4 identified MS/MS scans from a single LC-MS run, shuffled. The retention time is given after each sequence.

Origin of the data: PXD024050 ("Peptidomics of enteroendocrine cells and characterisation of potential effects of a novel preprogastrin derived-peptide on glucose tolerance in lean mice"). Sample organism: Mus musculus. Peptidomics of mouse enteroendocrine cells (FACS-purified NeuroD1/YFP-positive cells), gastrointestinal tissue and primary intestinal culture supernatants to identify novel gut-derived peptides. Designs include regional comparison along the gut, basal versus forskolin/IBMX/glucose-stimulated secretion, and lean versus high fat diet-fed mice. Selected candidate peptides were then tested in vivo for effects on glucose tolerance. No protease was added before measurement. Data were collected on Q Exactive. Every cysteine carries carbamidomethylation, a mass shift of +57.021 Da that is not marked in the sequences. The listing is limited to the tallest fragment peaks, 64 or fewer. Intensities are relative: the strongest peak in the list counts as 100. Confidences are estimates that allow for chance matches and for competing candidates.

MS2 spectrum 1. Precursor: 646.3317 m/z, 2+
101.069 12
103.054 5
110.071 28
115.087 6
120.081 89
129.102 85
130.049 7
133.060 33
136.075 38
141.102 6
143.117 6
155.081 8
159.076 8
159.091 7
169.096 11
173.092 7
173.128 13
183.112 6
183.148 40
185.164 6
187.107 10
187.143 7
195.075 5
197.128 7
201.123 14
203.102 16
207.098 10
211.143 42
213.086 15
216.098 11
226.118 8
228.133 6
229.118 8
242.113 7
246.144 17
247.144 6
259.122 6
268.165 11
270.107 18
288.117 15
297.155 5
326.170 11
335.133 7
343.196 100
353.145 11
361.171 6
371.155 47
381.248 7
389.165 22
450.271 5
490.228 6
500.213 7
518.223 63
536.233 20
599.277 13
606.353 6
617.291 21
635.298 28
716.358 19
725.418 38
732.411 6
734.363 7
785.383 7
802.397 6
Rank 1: [Acetyl]-STGTFVVSQPLN (prob. 99%)
Annotated peaks:
101.069 12 Q immonium
103.054 5 n/a
110.071 28 n/a
115.087 6 n/a
120.081 89 F immonium
129.102 85 n/a
130.049 7 b1
133.060 33 y1
136.075 38 n/a
141.102 6 n/a
143.117 6 n/a
155.081 8 n/a
159.076 8 internal TG
159.091 7 n/a
169.096 11 internal VS-H2O
173.092 7 n/a
173.128 13 n/a
183.112 6 n/a
183.148 40 internal PL-CO
185.164 6 n/a
187.107 10 internal VS
187.143 7 n/a
195.075 5 n/a
197.128 7 n/a
201.123 14 n/a
203.102 16 a2
207.098 10 n/a
211.143 42 internal PL
213.086 15 b2-H2O
216.098 11 internal SQ
226.118 8 internal QP
228.133 6 y2-H2O
229.118 8 y2-NH3
242.113 7 n/a
246.144 17 y2
247.144 6 internal FV
259.122 6 n/a
268.165 11 n/a
270.107 18 b3-H2O
288.117 15 b3
297.155 5 n/a
326.170 11 y3-NH3
335.133 7 n/a
343.196 100 y3
353.145 11 n/a
361.171 6 a4
371.155 47 b4-H2O
381.248 7 n/a
389.165 22 b4
450.271 5 n/a
490.228 6 n/a
500.213 7 n/a
518.223 63 b5-H2O
536.233 20 b5
599.277 13 n/a
606.353 6 n/a
617.291 21 b6-H2O
635.298 28 b6
716.358 19 b7-H2O
725.418 38 n/a
732.411 6 n/a
734.363 7 b7
785.383 7 n/a
802.397 6 n/a
Elution time: 68.6 minutes

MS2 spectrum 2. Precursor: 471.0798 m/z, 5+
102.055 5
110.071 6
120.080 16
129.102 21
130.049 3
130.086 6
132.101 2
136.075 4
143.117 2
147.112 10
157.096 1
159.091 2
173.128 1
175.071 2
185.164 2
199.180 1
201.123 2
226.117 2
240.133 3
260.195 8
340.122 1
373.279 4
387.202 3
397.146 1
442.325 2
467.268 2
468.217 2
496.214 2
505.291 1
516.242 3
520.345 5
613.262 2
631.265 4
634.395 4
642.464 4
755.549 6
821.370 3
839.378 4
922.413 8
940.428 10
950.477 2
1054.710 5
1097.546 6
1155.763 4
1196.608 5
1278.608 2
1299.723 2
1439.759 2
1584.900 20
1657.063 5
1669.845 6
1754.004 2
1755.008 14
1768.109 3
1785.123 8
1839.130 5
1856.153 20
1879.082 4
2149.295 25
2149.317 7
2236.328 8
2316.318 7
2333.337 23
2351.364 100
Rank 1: DSHGVAQVRFVTGNKILRILK (prob. 99%)
Annotated peaks:
102.055 5 n/a
110.071 6 H immonium
120.080 16 F immonium
129.102 21 y1-H2O
130.049 3 n/a
130.086 6 y1-NH3
132.101 2 n/a
136.075 4 n/a
143.117 2 n/a
147.112 10 y1
157.096 1 n/a
159.091 2 n/a
173.128 1 n/a
175.071 2 a2
185.164 2 n/a
199.180 1 n/a
201.123 2 n/a
226.117 2 n/a
240.133 3 n/a
260.195 8 y2
340.122 1 b3
373.279 4 y3
387.202 3 n/a
397.146 1 b4
442.325 2 y7²⁺
467.268 2 n/a
468.217 2 a5
496.214 2 b5
505.291 1 n/a
516.242 3 n/a
520.345 5 n/a
613.262 2 n/a
631.265 4 n/a
634.395 4 n/a
642.464 4 y5
755.549 6 y6
821.370 3 n/a
839.378 4 n/a
922.413 8 n/a
940.428 10 n/a
950.477 2 b9
1054.710 5 y9
1097.546 6 b10
1155.763 4 y10
1196.608 5 b11
1278.608 2 n/a
1299.723 2 n/a
1439.759 2 n/a
1584.900 20 n/a
1657.063 5 y14
1669.845 6 n/a
1754.004 2 n/a
1755.008 14 n/a
1768.109 3 y15-NH3
1785.123 8 y15
1839.130 5 y16-NH3
1856.153 20 y16
1879.082 4 n/a
2149.295 25 n/a
2149.317 7 y19
2236.328 8 y20
2316.318 7 n/a
2333.337 23 n/a
2351.364 100 parent
Elution time: 44.2 minutes

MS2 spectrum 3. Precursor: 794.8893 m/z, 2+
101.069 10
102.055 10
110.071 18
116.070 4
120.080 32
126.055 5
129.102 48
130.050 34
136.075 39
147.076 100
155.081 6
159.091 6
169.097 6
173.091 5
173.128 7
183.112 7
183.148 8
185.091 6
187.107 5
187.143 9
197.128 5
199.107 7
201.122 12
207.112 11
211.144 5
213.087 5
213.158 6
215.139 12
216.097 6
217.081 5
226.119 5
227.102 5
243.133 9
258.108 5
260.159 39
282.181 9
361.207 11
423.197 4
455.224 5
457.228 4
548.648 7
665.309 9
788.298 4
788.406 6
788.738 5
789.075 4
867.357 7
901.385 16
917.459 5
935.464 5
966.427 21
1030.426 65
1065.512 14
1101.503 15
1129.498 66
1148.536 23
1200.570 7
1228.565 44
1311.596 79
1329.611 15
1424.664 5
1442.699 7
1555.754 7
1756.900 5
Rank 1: YPTEHCIEVVTLQ (prob. 99%)
Annotated peaks:
101.069 10 n/a
102.055 10 E immonium
110.071 18 H immonium
116.070 4 n/a
120.080 32 n/a
126.055 5 n/a
129.102 48 n/a
130.050 34 y1-NH3
136.075 39 Y immonium
147.076 100 y1
155.081 6 n/a
159.091 6 n/a
169.097 6 n/a
173.091 5 n/a
173.128 7 internal VT-CO
183.112 7 internal VT-H2O
183.148 8 n/a
185.091 6 n/a
187.107 5 n/a
187.143 9 internal TL-CO
197.128 5 internal TL-H2O
199.107 7 internal PT
201.122 12 internal VT
207.112 11 n/a
211.144 5 n/a
213.087 5 n/a
213.158 6 n/a
215.139 12 internal TL
216.097 6 n/a
217.081 5 n/a
226.119 5 n/a
227.102 5 n/a
243.133 9 y2-NH3
258.108 5 n/a
260.159 39 y2
282.181 9 n/a
361.207 11 y3
423.197 4 n/a
455.224 5 n/a
457.228 4 n/a
548.648 7 n/a
665.309 9 b11²⁺
788.298 4 b6
788.406 6 n/a
788.738 5 n/a
789.075 4 n/a
867.357 7 n/a
901.385 16 b7
917.459 5 n/a
935.464 5 n/a
966.427 21 n/a
1030.426 65 b8
1065.512 14 n/a
1101.503 15 a9
1129.498 66 b9
1148.536 23 n/a
1200.570 7 a10
1228.565 44 b10
1311.596 79 b11-H2O
1329.611 15 b11
1424.664 5 n/a
1442.699 7 b12
1555.754 7 n/a
1756.900 5 n/a
Elution time: 49.2 minutes

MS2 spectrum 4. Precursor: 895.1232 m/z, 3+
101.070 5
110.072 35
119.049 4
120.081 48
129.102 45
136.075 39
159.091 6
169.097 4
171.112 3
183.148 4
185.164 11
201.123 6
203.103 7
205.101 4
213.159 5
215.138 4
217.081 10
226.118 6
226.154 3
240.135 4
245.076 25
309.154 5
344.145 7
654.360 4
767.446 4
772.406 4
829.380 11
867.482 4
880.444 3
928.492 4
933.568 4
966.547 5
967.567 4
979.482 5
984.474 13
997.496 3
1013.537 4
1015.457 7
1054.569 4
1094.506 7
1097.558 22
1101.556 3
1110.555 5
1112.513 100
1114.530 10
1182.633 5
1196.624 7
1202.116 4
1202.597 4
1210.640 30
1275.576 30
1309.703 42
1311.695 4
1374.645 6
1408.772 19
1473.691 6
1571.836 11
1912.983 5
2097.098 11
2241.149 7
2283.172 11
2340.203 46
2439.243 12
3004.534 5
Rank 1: DEVGGEALGRLLVVYPWTQRYFD (prob. 99%)
Annotated peaks:
101.070 5 Q immonium
110.072 35 n/a
119.049 4 n/a
120.081 48 F immonium
129.102 45 n/a
136.075 39 Y immonium
159.091 6 W immonium
169.097 4 n/a
171.112 3 internal LG
183.148 4 n/a
185.164 11 internal LV-CO
201.123 6 n/a
203.103 7 n/a
205.101 4 n/a
213.159 5 internal LV
215.138 4 n/a
217.081 10 a2
226.118 6 n/a
226.154 3 n/a
240.135 4 n/a
245.076 25 b2
309.154 5 n/a
344.145 7 b3
654.360 4 n/a
767.446 4 n/a
772.406 4 n/a
829.380 11 y6
867.482 4 n/a
880.444 3 n/a
928.492 4 y14²⁺
933.568 4 n/a
966.547 5 n/a
967.567 4 n/a
979.482 5 n/a
984.474 13 b10
997.496 3 n/a
1013.537 4 y16²⁺
1015.457 7 y7
1054.569 4 n/a
1094.506 7 y8-H2O
1097.558 22 b11
1101.556 3 n/a
1110.555 5 n/a
1112.513 100 y8
1114.530 10 n/a
1182.633 5 n/a
1196.624 7 n/a
1202.116 4 b21²⁺
1202.597 4 n/a
1210.640 30 b12
1275.576 30 y9
1309.703 42 b13
1311.695 4 n/a
1374.645 6 y10
1408.772 19 b14
1473.691 6 y11
1571.836 11 b15
1912.983 5 y15
2097.098 11 y17
2241.149 7 n/a
2283.172 11 y19
2340.203 46 y20
2439.243 12 y21
3004.534 5 n/a
Elution time: 76.1 minutes